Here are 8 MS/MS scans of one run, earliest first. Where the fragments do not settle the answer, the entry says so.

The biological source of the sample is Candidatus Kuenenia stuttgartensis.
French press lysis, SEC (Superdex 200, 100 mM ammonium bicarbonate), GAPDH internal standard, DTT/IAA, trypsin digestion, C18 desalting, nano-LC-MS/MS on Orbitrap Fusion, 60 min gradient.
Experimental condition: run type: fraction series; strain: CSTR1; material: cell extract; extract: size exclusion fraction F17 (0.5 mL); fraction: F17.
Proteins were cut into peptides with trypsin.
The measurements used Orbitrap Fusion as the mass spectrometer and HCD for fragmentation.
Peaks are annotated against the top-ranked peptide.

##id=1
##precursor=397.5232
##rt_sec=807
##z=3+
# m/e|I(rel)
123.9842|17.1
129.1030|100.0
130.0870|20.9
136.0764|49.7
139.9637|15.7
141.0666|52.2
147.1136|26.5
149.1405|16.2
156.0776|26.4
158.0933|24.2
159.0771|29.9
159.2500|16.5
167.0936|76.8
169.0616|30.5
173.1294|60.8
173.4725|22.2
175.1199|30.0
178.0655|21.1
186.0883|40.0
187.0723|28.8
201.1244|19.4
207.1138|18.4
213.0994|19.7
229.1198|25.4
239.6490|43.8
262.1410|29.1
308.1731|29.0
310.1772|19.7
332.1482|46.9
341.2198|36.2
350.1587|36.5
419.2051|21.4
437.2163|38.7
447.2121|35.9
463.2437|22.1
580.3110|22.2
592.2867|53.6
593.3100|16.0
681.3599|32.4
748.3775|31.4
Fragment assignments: 213.0994 is y1, 350.1587 is y2, 463.2437 is y3, 592.2867 is y4, 748.3775 is y6, 186.0883 is b2, 332.1482 is y2-H2O, 169.0616 is b2-NH3, 158.0933 is a2
Potential peptides:
1. ANADAGVEIHH(+57.02) (confidence 0.45)
2. ANADAGVEIH(+57.02)H (confidence 0.30)
3. another sequence or form (confidence 0.25)
The fragments leave the site open.
Observed mass: 1189.548 Da

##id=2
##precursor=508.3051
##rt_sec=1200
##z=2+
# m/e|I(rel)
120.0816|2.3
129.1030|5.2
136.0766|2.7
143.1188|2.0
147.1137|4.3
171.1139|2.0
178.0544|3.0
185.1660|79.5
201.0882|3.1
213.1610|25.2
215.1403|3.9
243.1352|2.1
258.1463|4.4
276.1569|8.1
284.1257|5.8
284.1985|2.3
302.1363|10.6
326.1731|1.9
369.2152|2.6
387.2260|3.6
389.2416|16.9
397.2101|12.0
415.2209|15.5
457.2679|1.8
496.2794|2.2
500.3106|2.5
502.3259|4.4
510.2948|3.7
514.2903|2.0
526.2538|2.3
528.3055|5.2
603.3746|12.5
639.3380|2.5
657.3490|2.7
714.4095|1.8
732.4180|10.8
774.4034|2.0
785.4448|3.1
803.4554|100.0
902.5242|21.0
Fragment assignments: 147.1137 is y1, 276.1569 is y2, 389.2416 is y3, 502.3259 is y4, 603.3746 is y5, 732.4180 is y6, 803.4554 is y7, 902.5242 is y8, 213.1610 is b2, 284.1985 is b3, 514.2903 is b5, 129.1030 is y1-H2O, 258.1463 is y2-H2O, 714.4095 is y6-H2O, 785.4448 is y7-H2O, 496.2794 is b5-H2O, 185.1660 is a2, 143.1188 is int. VA-CO, 171.1139 is int. VA, 201.0882 is int. AE, 215.1403 is int. TI, 243.1352 is int. IE, 284.1257 is int. AET-H2O, 302.1363 is int. AET, 415.2209 is int. AETI, 457.2679 is int. ETII
Potential peptides:
1. IVAETIIEK (confidence 0.99)
Cleavages seen: 8 of 8
Taxon: Kuenenia stuttgartiensis
Observed mass: 1014.596 Da
Stretches of unproven order: none

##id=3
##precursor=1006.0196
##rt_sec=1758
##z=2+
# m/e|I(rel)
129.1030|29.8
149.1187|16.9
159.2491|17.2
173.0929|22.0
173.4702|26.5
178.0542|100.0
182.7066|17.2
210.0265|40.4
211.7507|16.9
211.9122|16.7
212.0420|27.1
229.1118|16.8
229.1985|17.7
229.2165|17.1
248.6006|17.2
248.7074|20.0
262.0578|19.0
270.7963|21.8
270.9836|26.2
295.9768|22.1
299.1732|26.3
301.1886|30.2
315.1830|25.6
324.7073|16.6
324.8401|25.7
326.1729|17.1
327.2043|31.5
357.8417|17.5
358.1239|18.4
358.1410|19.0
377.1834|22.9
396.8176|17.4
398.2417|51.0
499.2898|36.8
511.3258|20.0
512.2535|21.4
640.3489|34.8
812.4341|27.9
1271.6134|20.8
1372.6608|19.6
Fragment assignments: 173.0929 is y2, 301.1886 is y3, 812.4341 is y7, 1271.6134 is y11, 1372.6608 is y12, 327.2043 is b3, 398.2417 is b4, 511.3258 is b5, 299.1732 is int. LNA, 326.1729 is int. PVE, 512.2535 is int. PVEW, 640.3489 is int. PVEWK
Potential peptides:
1. VLNALQTGELC(+57.02)PVEWKPG (confidence 0.90)
Cleavages seen: 8 of 17
Observed mass: 2010.025 Da
Stretches of unproven order: V1-N3, G8-C11, P12-W15, P17-G18

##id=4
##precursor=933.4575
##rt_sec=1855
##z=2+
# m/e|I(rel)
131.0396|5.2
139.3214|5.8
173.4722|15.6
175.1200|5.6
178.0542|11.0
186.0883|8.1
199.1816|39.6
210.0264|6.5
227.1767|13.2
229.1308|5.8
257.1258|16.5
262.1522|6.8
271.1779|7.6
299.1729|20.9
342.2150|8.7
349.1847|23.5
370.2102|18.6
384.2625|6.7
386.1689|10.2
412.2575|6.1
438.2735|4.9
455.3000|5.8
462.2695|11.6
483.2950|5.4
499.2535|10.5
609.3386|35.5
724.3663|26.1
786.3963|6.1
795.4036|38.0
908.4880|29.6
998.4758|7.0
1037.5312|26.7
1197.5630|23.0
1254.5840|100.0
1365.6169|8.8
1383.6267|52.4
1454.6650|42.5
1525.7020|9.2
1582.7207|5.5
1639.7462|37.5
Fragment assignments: 175.1200 is y1, 262.1522 is y2, 349.1847 is y3, 462.2695 is y4, 609.3386 is y5, 724.3663 is y6, 795.4036 is y7, 908.4880 is y8, 1037.5312 is y9, 1197.5630 is y10, 1254.5840 is y11, 1383.6267 is y12, 1454.6650 is y13, 1525.7020 is y14, 1582.7207 is y15, 1639.7462 is y16, 227.1767 is b2, 412.2575 is b5, 483.2950 is b6, 1365.6169 is y12-H2O, 199.1816 is a2, 384.2625 is a5, 455.3000 is a6, 186.0883 is int. GGA, 257.1258 is int. GGAA, 299.1729 is int. IGGA
Potential peptides:
1. IIGGAAEGC(+57.02)ELADFLSSR (confidence 0.99)
Cleavages seen: 16 of 17
Observed mass: 1864.900 Da
Stretches of unproven order: none

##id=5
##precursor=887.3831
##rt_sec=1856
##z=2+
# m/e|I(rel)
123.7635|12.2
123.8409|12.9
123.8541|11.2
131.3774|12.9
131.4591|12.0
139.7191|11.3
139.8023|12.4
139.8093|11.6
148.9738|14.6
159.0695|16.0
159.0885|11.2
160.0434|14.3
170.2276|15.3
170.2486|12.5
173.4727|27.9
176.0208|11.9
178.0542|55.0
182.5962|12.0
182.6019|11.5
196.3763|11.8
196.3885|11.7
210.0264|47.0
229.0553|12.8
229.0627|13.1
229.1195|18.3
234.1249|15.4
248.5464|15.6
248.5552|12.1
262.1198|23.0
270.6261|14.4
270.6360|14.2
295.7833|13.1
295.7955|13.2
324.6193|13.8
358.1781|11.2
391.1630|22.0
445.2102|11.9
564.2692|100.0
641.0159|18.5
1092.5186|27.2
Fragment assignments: 564.2692 is y5, 262.1198 is b2, 391.1630 is b3, 234.1249 is a2, 358.1781 is int. PPY, 445.2102 is int. PPYS
Potential peptides:
1. NFEFDGITGDNPPYST (confidence 0.50)
2. another sequence or form (confidence 0.50)
Observed mass: 1772.752 Da

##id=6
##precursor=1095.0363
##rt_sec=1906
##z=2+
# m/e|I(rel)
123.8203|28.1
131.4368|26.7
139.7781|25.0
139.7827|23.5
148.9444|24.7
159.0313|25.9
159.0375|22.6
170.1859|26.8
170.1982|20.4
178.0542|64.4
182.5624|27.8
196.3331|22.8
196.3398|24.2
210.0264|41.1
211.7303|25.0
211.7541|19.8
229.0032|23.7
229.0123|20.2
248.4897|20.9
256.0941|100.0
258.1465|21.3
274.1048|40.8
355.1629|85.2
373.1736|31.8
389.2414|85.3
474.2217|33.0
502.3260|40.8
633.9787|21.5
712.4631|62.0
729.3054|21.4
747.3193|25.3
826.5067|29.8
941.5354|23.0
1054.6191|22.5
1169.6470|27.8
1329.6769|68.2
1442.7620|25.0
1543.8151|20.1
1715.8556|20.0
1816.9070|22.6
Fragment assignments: 389.2414 is y3, 502.3260 is y4, 712.4631 is y6, 826.5067 is y7, 941.5354 is y8, 1054.6191 is y9, 1169.6470 is y10, 1329.6769 is y11, 1442.7620 is y12, 1543.8151 is y13, 1715.8556 is y15, 1816.9070 is y16, 274.1048 is b2, 373.1736 is b3, 474.2217 is b4, 747.3193 is b7, 258.1465 is y2-H2O, 256.0941 is b2-H2O, 355.1629 is b3-H2O, 729.3054 is b7-H2O
Potential peptides:
1. (+57.02)-DTVTGDTLC(+57.02)DLDNPIILEK (confidence 0.70)
2. another sequence or form (confidence 0.30)
Observed mass: 2188.058 Da

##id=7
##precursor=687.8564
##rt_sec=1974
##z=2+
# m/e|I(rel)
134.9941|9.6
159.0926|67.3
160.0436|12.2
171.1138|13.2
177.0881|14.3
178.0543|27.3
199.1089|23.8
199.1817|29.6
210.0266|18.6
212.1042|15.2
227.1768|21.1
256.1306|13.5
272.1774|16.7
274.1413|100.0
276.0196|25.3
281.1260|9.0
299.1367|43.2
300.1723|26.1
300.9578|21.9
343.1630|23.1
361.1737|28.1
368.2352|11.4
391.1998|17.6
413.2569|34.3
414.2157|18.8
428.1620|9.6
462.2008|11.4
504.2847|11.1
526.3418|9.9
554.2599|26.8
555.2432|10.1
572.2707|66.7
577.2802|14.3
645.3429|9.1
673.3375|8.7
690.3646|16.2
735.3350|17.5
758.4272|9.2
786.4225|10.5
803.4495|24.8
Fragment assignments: 177.0881 is y2, 274.1413 is y3, 361.1737 is y4, 572.2707 is y6, 735.3350 is y7, 227.1768 is b2, 413.2569 is b3, 526.3418 is b4, 803.4495 is b6, 256.1306 is y3-H2O, 343.1630 is y4-H2O, 554.2599 is y6-H2O, 555.2432 is y6-NH3, 786.4225 is b6-NH3, 199.1817 is a2, 171.1138 is int. PT-CO, 199.1089 is int. PT, 212.1042 is int. PN, 272.1774 is int. LW-CO, 281.1260 is int. PNS-H2O, 299.1367 is int. PNS, 300.1723 is int. LW, 391.1998 is int. LNY, 414.2157 is int. WLN, 462.2008 is int. YPNS, 577.2802 is int. WLNY, 159.0926 is W immonium
Potential peptides:
1. ILWLNYPNSPTG (confidence 0.99)
Cleavages seen: 8 of 11
Taxon: Kuenenia stuttgartiensis
Observed mass: 1373.698 Da
Stretches of unproven order: P7-N8, T11-G12

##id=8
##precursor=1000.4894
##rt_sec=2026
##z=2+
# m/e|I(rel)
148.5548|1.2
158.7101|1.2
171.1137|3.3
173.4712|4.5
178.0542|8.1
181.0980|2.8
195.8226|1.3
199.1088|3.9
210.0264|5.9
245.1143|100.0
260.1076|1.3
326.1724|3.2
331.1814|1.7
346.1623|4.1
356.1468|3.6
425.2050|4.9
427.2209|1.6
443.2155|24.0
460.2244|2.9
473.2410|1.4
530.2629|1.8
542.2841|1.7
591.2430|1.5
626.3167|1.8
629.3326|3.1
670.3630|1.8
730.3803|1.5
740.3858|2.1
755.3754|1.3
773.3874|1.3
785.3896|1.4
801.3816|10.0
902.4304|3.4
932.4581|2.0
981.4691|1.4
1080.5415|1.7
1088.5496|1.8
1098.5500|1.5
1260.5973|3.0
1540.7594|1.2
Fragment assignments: 245.1143 is y2, 346.1623 is y3, 443.2155 is y4, 542.2841 is y5, 740.3858 is y7, 1540.7594 is y15, 260.1076 is b3, 460.2244 is b5, 670.3630 is b7, 785.3896 is b8, 932.4581 is b9, 1088.5496 is b11, 1260.5973 is b13, 425.2050 is y4-H2O, 171.1137 is int. TP-CO, 181.0980 is int. TP-H2O, 199.1088 is int. TP, 326.1724 is int. PID, 427.2209 is int. TPID, 473.2410 is int. PIDF, 530.2629 is int. PIDFG, 629.3326 is int. PIDFGV
Potential peptides:
1. AMGVTPIDFGVGDPTVPTPE (confidence 0.99)
Cleavages seen: 11 of 19
Taxon: Kuenenia stuttgartiensis
Observed mass: 1998.964 Da
Stretches of unproven order: A1-G3, V4-T5, P6-I7, G10-V11, G12-D13, P14-T15, P19-E20